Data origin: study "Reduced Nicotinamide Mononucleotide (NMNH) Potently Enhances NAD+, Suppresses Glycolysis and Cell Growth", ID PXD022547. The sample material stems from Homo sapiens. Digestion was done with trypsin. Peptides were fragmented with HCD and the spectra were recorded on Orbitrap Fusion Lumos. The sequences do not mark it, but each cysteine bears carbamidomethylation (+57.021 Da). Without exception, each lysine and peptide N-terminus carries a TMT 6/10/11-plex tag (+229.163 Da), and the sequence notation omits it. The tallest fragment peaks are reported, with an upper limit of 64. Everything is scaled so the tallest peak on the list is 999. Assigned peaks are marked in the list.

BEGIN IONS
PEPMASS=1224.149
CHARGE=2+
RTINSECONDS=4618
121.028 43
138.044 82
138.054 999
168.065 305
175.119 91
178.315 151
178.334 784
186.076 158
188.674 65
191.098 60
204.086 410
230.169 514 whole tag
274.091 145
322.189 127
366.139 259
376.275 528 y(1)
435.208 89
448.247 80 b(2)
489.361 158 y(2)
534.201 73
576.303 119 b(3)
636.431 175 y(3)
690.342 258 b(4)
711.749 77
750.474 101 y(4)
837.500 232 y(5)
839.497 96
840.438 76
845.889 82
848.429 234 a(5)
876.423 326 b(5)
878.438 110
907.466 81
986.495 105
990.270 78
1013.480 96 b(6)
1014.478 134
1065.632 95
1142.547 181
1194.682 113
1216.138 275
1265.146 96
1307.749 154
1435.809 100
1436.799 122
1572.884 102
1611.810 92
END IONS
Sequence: SMQNWHQLENLSNFIK (0.99)
Molecular formula: C104[13C]8H173N27[15N]2O30S
Calculated mass: 2446.2833 Da
Share of listed intensity explained: 32%
Backbone bonds with an ion: 10 of 15
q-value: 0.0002
Source protein: Calponin-2 (CNN2, Q99439)
Position in protein: 78-93
Stretches of unproven order: S1-M2, Q7-L11